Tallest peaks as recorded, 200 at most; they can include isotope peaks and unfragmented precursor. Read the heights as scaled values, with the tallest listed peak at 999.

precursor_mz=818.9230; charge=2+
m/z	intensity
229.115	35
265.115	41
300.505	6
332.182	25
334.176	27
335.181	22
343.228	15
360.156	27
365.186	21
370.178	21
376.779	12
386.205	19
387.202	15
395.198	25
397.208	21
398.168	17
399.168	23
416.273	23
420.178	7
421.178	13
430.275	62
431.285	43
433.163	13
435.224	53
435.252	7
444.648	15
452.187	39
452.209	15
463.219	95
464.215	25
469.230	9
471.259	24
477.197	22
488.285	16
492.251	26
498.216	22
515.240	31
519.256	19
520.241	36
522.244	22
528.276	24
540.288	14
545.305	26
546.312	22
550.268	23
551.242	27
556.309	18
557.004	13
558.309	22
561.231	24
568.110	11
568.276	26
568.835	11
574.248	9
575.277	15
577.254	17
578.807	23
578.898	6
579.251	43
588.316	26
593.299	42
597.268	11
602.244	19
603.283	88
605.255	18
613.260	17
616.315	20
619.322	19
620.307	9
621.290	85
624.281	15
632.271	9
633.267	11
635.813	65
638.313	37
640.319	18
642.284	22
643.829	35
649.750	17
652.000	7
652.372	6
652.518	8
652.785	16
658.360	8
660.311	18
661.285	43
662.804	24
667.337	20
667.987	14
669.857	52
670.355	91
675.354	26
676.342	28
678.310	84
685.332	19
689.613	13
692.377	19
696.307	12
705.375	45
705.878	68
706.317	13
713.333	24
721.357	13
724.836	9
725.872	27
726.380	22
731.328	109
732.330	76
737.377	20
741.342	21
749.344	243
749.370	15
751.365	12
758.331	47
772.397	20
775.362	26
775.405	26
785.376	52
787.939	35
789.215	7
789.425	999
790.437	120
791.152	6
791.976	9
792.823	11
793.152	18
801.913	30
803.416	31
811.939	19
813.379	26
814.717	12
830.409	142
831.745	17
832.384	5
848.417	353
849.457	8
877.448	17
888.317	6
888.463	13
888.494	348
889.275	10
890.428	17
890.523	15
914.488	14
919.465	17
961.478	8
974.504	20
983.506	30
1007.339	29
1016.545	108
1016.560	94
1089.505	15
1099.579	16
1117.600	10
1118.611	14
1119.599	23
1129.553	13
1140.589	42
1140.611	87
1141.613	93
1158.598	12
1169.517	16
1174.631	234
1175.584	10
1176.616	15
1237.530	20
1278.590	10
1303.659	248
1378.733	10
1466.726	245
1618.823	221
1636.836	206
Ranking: {"AVYEGTQVPFDAAIR": "very high"}
Modifications: none
Theoretical neutral mass: 1635.8257 Da
Precursor error: +3.5 ppm
Bond coverage: 11 of 14
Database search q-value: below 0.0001
Protein: Multifunctional fatty acid oxidation complex subunit alpha FadJ (CCNA_00074, A0A0H3C4F3)
Position in protein: 265-279
Protein's organism: Caulobacter vibrioides
Order taken from the database: A1-V2, A13-R15
Labelled peaks: 789.425 is y(7) | 848.417 is b(8) | 888.494 is y(8) | 1303.659 is y(12) | 1466.726 is y(13) | 749.344 is b(7) | 1174.631 is y(11) | 1636.836 is p | 830.409 is b(8)-H2O | 731.328 is b(7)-H2O | 1016.545 is y(9) | 463.219 is b(4) | 603.283 is b(6)-H2O | 621.290 is b(6) | 732.330 is b(7)-H2O isotope | 430.275 is y(4) | 435.224 is a(4) | 520.241 is b(5) | 643.829 is y(12)-NH3^2 | 360.156 is internal-PFD | 334.176 is b(3) | 545.305 is y(5) | 675.354 is y(6)-NH3 | 528.276 is y(5)-NH3 | 578.807 is y(11)-H2O^2 | 772.397 is y(7)-NH3 | 692.377 is y(6) | 386.205 is internal-GTQV | 1099.579 is y(10)-H2O | 1118.611 is y(10) isotope | 721.357 is a(7) | 1117.600 is y(10) | 1278.590 is b(12)

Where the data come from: Sample from Caulobacter vibrioides NA1000. Recorded for this sample: strain: NA1000; medium: PYE. Protease used: trypsin. Instrument: timsTOF Pro.